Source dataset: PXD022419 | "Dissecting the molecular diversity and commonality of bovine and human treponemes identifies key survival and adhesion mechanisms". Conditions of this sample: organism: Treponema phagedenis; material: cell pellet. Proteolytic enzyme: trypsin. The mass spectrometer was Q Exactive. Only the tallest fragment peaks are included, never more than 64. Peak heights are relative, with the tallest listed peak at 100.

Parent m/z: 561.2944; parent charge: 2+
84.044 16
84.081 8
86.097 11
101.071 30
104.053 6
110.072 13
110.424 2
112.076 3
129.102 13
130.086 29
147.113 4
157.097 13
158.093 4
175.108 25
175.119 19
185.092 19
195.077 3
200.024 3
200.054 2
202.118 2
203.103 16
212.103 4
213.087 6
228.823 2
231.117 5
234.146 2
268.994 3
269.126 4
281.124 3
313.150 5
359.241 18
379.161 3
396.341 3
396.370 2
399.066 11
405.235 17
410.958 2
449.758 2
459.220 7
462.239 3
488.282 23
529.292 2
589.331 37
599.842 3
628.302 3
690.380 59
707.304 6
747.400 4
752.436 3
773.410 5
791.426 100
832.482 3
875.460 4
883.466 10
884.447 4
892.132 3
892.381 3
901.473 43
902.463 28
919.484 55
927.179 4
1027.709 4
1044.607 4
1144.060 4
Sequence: TTQTTTEALR [99%]
PTMs: none; Elemental formula: C45H80N14O19; Calculated monoisotopic mass: 1120.5724 Da; Error: +1.6 ppm; Bonds covered: 7 of 9; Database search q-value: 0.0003; Precursor neutral mass: 1120.574 Da; Residues whose order the peaks leave open: A8-L9
Assigned peaks: 84.044: imm. E-H2O; 86.097: imm. L/I; 101.071: imm. Q; 158.093: y1-NH3; 175.108: a2; 175.119: y1; 185.092: b2-H2O; 203.103: b2; 313.150: b3-H2O; 359.241: y3; 488.282: y4; 589.331: y5; 690.380: y6; 773.410: y7-H2O; 791.426: y7; 901.473: y8-H2O; 902.463: y8-NH3; 919.484: y8